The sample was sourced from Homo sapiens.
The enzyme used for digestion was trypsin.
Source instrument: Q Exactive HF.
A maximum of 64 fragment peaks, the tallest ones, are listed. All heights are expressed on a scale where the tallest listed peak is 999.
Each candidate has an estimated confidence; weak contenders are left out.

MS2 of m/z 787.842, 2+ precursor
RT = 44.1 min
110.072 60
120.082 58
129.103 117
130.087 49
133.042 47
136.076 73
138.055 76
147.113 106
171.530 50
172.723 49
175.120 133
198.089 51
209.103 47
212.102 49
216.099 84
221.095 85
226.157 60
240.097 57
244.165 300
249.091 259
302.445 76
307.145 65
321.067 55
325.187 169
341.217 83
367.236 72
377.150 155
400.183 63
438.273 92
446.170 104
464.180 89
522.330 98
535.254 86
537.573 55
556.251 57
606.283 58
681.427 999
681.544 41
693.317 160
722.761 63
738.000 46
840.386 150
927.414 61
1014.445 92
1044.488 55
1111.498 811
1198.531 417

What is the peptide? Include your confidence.
1) M[Oxidation]TQSPSSFSASTGDR [near certain, 99%]

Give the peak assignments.
immonium F at 120.082; y1 at 175.120; internal-QS-H2O at 198.089; internal-QS at 216.099; a2 at 221.095; b2 at 249.091; b3 at 377.150; b4-CH4SO at 400.183; b4-H2O at 446.170; b4 at 464.180; y5 at 535.254; y11++ at 556.251; y6 at 606.283; y7 at 693.317; y8 at 840.386; y9 at 927.414; y10 at 1014.445; y11 at 1111.498; y12 at 1198.531

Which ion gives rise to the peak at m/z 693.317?
That peak, m/z 693.317, is y7: the last 7 residues (SASTGDR), charge 1+.

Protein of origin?
Immunoglobulin kappa variable 1-8 (IGKV1-8, A0A0C4DH67), residues 24 to 38.

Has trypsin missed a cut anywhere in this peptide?
None present.

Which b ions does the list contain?
b2, b3 and b4.